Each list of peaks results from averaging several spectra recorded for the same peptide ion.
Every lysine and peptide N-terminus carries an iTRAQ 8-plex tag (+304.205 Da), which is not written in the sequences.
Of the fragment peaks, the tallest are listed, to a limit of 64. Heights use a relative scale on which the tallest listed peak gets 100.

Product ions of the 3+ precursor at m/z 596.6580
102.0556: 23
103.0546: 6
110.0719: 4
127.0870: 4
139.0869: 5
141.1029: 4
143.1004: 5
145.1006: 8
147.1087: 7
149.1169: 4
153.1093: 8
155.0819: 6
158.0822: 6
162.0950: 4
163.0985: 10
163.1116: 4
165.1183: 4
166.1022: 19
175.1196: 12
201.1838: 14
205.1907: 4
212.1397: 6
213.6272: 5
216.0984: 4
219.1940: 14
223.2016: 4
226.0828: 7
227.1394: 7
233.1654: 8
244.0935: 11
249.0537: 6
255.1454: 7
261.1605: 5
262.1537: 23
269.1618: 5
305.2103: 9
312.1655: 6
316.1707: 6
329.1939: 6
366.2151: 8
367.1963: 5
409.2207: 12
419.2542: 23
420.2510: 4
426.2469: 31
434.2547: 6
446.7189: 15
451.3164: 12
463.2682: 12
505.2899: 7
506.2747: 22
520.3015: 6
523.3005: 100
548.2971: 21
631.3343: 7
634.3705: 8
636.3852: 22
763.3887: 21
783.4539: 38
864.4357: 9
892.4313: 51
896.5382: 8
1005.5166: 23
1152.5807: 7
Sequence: NETNELFIPPGPR
Probability: 99%
PTMs: only the fixed ones; Molecular formula: C73[13C]7H126N21[15N]O24; Explained intensity: 69%; Protein: Energy-dependent translational throttle protein EttA (ettA, P0A9W3); Taxon: Escherichia coli; Residues whose order the peaks leave open: T3-N4, G11-P12
Fragment matches: 175.12 = y1, 329.19 = y3, 426.25 = y4, 213.63 = y4++, 523.30 = y5, 262.15 = y5++, 636.39 = y6, 783.45 = y7, 896.54 = y8, 419.25 = b1, 548.30 = b2, 763.39 = b4, 892.43 = b5, 1005.52 = b6, 1152.58 = b7, 255.15 = y2-NH3, 312.17 = y3-NH3, 409.22 = y4-NH3, 506.27 = y5-NH3, 631.33 = b3-H2O, 520.30 = a2, 864.44 = a5, 127.09 = internal-PG-CO, 155.08 = internal-PG, 216.10 = internal-TN, 226.08 = internal-NE-H2O, 233.17 = internal-LF-CO, 244.09 = internal-NE, 261.16 = internal-LF, 102.06 = Imm-E, 305.21 = intact tag, 420.25 = b1 isotope

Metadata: Sampled organism(s): Escherichia coli. Frag. method: HCD.